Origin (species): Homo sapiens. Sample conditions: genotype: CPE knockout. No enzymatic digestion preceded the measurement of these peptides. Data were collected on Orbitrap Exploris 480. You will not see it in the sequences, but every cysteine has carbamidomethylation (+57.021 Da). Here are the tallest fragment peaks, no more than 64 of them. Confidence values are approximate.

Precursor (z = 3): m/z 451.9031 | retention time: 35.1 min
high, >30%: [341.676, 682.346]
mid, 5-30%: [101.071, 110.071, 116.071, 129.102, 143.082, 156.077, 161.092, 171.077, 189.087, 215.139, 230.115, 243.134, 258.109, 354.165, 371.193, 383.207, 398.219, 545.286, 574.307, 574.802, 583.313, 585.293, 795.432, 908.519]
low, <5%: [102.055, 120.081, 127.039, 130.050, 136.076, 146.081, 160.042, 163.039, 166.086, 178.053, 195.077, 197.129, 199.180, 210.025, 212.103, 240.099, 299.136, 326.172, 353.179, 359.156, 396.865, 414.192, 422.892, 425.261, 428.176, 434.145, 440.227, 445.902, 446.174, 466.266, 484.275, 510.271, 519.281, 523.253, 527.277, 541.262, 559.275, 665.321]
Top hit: STQEIIPCRIH
Conf.: 99%
Alternatives: none close
Mods: only the fixed ones; Monoisotopic mass: 1352.6871 Da; Precursor mass error: +0.3 ppm; Backbone bonds with an ion: 9 of 10; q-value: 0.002; Source protein: Retinoic acid receptor responder protein 1 (RARRES1, P49788); Protein positions: 243-253; Protein's organism: Homo sapiens; Residues whose order the peaks leave open: R9-I10
What each peak is: 101.071 imm(Q); 102.055 imm(E); 110.071 imm(H); 156.077 y1; 161.092 a2; 171.077 b2-H2O; 189.087 b2; 212.103 internal-TQ-H2O; 215.139 internal-EI-CO; 230.115 internal-TQ; 240.099 internal-QE-H2O; 243.134 internal-EI; 258.109 internal-QE; 299.136 b3-H2O; 341.676 y5(2+); 353.179 internal-QEI-H2O; 359.156 internal-TQE; 371.193 internal-QEI; 398.219 y6(2+); 414.192 internal-PCR; 422.892 y10(3+); 425.261 y3; 428.176 b4-H2O; 445.902 precursor-H2O(3+); 484.275 internal-QEII; 510.271 y8-H2O(2+); 519.281 y8(2+); 527.277 internal-IPCR; 541.262 b5-H2O; 559.275 b5; 574.307 y9-H2O(2+); 574.802 y9-NH3(2+); 583.313 y9(2+); 585.293 y4; 665.321 y5-NH3; 682.346 y5; 795.432 y6; 908.519 y7